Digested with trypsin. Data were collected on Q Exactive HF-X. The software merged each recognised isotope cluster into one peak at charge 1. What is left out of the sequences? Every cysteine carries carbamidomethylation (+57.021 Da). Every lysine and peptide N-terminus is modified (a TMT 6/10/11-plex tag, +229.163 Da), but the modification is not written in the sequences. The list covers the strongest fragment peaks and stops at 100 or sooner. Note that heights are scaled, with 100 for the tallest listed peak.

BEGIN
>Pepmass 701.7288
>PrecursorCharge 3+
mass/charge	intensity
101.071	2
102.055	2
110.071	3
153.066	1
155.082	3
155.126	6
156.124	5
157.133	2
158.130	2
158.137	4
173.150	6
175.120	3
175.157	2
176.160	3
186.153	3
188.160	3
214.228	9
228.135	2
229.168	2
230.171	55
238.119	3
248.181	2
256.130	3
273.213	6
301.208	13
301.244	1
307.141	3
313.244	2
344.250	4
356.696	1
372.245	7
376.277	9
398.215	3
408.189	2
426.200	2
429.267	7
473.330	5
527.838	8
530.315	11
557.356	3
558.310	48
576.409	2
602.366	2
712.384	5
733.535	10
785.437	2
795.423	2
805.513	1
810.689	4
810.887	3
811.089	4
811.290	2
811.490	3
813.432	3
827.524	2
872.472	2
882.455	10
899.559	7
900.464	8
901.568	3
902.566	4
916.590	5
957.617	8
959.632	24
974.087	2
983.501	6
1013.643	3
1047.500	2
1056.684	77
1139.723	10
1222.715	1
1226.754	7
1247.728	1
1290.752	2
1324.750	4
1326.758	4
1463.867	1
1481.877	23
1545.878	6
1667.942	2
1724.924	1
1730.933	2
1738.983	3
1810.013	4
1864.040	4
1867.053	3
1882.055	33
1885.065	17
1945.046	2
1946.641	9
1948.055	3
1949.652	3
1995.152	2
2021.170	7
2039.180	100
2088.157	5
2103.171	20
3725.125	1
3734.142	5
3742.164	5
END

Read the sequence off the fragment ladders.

The neutral mass is 2102.165 Da for the 3+ precursor at m/z 701.7288.

y-ion ladder, read starting at the C-terminus, from H2O plus a proton (19.018):
y1 376.277: +357.259 = K(+229.16)
y2 733.535: +357.258 = K(+229.16)
y4 959.632: +226.097 = a gap that could be E + P
y5 1056.684: +97.052 = P
y7 1290.752: +234.068 = a gap that could be M(+15.99) + S
y? 1545.878: +255.126 = residues left unassigned
The gap from the last y ion to the whole peptide (MH+) is 557.29, which corresponds to residues left unassigned

b series (read from the N-terminus; start 1.007, a proton):
b1 301.208: +300.201 = A with the terminal +229.16
b2 372.245: +71.037 = A
b3 429.267: +57.022 = G
b4 558.310: +129.043 = E
b6 712.384: +154.074 = a gap that could be G + P
b7 813.432: +101.048 = T
b8 900.464: +87.032 = S
b9 1047.500: +147.036 = M(+15.99)

Together the steps give AAGE{154.074}TSM(ox)P{226.097}KK, with each open stretch written as its mass.

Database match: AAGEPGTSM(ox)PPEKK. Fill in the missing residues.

Gap 154.074 -> PG (154.074)
Gap 226.097 -> PE (226.095)
The peptide's calculated mass is 2102.165 Da.

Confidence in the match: 99%
Matched peaks:
102.06: imm E
230.17: tag ion
238.12: internal PGT-H2O
256.13: internal PGT
273.21: a1
301.21: b1
344.25: a2
372.25: b2
376.28: y1
429.27: b3
530.32: a4
558.31: b4
602.37: y6++
712.38: b6
733.54: y2
785.44: a7
795.42: b7-H2O
813.43: b7
872.47: a8
882.46: b8-H2O
900.46: b8
959.63: y4
983.50: b9-CH4SO
1047.50: b9
1056.68: y5
1139.72: y6-CH4SO
1226.75: y7-CH4SO
1290.75: y7
1481.88: y10-CH4SO
1545.88: y10
1667.94: y12-CH4SO
1738.98: y13-CH4SO
2103.17: precursor